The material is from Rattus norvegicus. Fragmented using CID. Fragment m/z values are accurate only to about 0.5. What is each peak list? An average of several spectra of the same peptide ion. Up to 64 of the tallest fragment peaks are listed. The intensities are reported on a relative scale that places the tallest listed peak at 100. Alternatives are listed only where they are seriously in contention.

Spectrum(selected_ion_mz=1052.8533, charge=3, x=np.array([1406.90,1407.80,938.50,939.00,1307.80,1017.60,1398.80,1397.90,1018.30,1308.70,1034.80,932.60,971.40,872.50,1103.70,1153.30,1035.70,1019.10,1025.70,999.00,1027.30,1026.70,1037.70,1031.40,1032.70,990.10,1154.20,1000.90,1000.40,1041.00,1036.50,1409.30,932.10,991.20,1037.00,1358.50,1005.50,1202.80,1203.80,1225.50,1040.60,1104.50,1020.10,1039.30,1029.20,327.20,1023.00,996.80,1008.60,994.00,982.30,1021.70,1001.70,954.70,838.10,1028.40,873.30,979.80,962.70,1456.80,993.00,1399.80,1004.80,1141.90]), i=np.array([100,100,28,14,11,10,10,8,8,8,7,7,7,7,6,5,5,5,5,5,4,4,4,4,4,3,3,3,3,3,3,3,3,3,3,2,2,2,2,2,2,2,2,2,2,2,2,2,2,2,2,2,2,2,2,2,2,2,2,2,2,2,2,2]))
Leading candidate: SGTVPTPLVVGLGAAC(+57.02)ELAQQEMEYDHKR [high, 90%]
PTMs: carbamidomethylation on C16 | Molecular formula: C135H218N38O45S2 | Intensity explained: 38% | From protein: Cysteine desulfurase (Nfs1, Q99P39) | Protein positions: 287-315 | Organism: Rattus norvegicus | Residues the ladder does not order: S1-V4, P5-T6, P7-L8, V10-G11, L12-G13, A14-Q21, E22-R29
What each peak is: 990.10 y16^2+; 1153.30 y20^2+; 1202.80 y21^2+; 1307.80 y23^2+; 1406.90 y25^2+; 938.50 y25^3+; 1008.60 b11; 1025.70 b21^2+; 1397.90 y25-H2O^2+; 327.20 b4-H2O; 1018.30 y17^2+ or y28-NH3^3+